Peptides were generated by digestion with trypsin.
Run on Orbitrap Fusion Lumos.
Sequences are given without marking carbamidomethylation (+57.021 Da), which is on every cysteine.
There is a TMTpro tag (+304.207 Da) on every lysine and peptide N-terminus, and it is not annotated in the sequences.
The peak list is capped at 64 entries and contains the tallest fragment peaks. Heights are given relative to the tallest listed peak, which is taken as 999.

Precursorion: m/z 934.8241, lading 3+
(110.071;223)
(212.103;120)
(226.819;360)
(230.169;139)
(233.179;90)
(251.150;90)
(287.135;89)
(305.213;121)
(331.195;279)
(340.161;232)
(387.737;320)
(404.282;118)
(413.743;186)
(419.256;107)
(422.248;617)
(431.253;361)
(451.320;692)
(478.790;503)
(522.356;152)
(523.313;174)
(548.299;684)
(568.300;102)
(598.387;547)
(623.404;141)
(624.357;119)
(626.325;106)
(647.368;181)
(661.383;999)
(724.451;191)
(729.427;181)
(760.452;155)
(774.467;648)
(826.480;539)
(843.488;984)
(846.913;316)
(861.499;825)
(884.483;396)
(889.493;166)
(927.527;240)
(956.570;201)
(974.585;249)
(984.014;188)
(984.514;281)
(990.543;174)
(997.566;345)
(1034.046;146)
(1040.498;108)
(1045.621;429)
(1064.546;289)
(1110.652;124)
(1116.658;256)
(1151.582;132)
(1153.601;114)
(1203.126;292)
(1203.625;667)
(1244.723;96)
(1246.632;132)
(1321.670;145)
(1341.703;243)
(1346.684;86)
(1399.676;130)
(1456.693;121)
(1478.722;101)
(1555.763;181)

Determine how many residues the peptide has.
Residues: 19.

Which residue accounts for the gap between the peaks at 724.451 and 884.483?
Delta = 160.032; match: cysteine (C) with carbamidomethylation (residue mass 160.031).

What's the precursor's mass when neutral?
From (m/z − 1.00728) × 3 we get 2801.450 Da.

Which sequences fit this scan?
VNEIETYMDGVHLICTTAK
Estimated confidence: 0.99

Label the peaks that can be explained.
y1 +K 451.320 | y2 +A 522.356 | y3 +T 623.404 | y4 +T 724.451 | y5 +C 884.483 | y6 +I 997.566 | y7 +L 1110.652 | y8^2+ +H 624.357 | b1 +V 404.282 | b3 +NE 647.368 | b4 +I 760.452 | b5 +E 889.493 | b6 +T 990.543 | b7 +Y 1153.601 | b9 +MD 1399.676 | b10 +G 1456.693 | b11 +V 1555.763 | b12^2+ +H 846.913 | a5 861.499 | immonium H 110.071 | whole tag 305.213